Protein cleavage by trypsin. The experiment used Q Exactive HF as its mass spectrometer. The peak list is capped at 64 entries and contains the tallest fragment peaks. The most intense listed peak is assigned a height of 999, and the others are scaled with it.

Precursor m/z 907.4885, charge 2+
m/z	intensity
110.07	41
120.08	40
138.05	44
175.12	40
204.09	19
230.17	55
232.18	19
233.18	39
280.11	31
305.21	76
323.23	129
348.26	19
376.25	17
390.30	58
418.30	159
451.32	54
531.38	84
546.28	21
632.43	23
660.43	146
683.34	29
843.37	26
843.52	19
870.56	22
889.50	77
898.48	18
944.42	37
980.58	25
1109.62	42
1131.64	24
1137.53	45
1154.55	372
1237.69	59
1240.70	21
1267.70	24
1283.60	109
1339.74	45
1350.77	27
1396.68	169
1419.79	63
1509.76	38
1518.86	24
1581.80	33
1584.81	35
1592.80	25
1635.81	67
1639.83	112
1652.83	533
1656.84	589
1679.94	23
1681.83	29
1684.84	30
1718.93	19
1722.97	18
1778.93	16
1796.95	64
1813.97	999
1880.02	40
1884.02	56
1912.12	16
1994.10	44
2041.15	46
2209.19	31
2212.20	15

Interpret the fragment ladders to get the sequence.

Precursor neutral mass is 1812.962 Da (m/z 907.4885, charge state 2+).

y ladder, starting at 19.018 for water plus a proton, read from the C-terminus:
y1 175.12: +156.10 = R
y? 546.28: +371.16 = a gap (residues unknown)
y? 683.34: +137.06 = H
y? 843.37: +160.03 = C(+57.02)
y? 944.42: +101.05 = T
y? 1154.55: +210.13 = a gap (could be L/I + P, in either order)
y? 1283.60: +129.05 = E
y? 1396.68: +113.08 = L/I
Taking the last y ion from MH+ leaves 417.29 = L/I with the terminal +304.21

Starting from a proton (1.007), the b series reads from the N-terminus:
b1 418.30: +417.29 = L/I with the terminal +304.21
b2 531.38: +113.08 = L/I
b3 660.43: +129.05 = E
b5 870.56: +210.13 = a gap (could be L/I + P, in either order)
b7 1131.64: +261.08 = a gap (could be C(+57.02) + T, or M(+15.99) + N, in either order)
b9 1339.74: +208.10 = a gap (could be A + H, in either order)
Final b -> MH+ less water: 456.22 = a gap (residues unknown)

Given the precursor mass, the b ion at 1339.74 and the y ion at 546.28 break bonds that are 71.04 apart: A
Given the precursor mass, the b ion at 1339.74 and the y ion at 175.12 break bonds that are 300.12 apart: a gap (could be H + Y, or N + W, in either order)

These singly charged ions give only part of the sequence: [TMTpro]-LLE[210.13 Da]TC[Carbamidomethyl]HA[300.12 Da]R. Leu and Ile weigh the same, so both are written L.

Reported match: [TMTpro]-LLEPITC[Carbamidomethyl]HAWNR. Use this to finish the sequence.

- PI: calculated 210.137, observed 210.13
- WN: calculated 300.122, observed 300.12
The whole peptide comes to 1812.963 Da, against 1812.962 measured.

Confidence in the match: secure, 99%
Assigned peaks: {"1813.97": "p+", "1154.55": "y_9+", "1396.68": "y_11+", "418.30": "b_1+", "660.43": "b_3+", "1283.60": "y_10+", "531.38": "b_2+", "305.21": "cleaved tag", "390.30": "a_1+", "1137.53": "y_9-NH3+", "1339.74": "b_9+", "110.07": "imm(H)", "175.12": "y_1+", "944.42": "y_7+", "683.34": "y_5+", "843.37": "y_6+", "1131.64": "b_7+", "632.43": "a_3+", "870.56": "b_5+", "546.28": "y_4+", "898.48": "p-H2O++"}